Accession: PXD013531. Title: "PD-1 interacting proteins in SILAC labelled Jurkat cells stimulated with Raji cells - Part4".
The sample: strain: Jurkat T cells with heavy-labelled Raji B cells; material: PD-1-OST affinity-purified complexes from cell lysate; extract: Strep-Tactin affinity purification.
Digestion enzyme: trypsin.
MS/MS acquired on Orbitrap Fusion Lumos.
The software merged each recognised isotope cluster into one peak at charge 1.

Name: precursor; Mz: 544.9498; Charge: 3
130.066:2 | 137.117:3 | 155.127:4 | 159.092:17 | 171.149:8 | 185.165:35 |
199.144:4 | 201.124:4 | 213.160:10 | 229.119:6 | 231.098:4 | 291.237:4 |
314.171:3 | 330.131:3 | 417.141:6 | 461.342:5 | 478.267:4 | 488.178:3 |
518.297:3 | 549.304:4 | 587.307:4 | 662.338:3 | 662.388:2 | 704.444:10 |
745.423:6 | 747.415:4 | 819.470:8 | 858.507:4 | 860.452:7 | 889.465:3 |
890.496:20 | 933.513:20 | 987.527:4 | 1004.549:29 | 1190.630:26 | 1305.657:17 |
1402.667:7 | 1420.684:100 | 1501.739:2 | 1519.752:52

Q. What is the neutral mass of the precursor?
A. Neutral mass: 1631.828 Da; formula: (m/z − 1.00728) × 3.

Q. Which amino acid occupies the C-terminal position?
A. Lysine, K.

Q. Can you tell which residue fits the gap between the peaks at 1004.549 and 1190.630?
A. Subtraction gives 186.081, which matches the residue mass of tryptophan (W) (186.079).

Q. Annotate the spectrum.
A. 137.117 = y1-H2O, 155.127 = y1, 159.092 = Imm-W, 185.165 = a2, 213.160 = b2, 291.237 = y2, 330.131 = internal-VDD, 417.141 = internal-DDW, 461.342 = y4, 488.178 = internal-DDWA, 587.307 = y10-NH3^2, 704.444 = y6, 819.470 = y7, 933.513 = y8, 987.527 = y9-NH3, 1004.549 = y9, 1190.630 = y10, 1305.657 = y11, 1402.667 = y12-H2O, 1420.684 = y12, 1501.739 = y13-H2O, 1519.752 = y13

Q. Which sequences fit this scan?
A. IVDDWANDGWGLK(+8.01)K(+8.01)
Probability correct: 99%

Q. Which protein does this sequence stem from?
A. Calnexin (CANX, P27824), residues 446 to 459.

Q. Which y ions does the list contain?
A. y1, y2, y4, y6, y7, y8, y9, y10, y11, y12 and y13.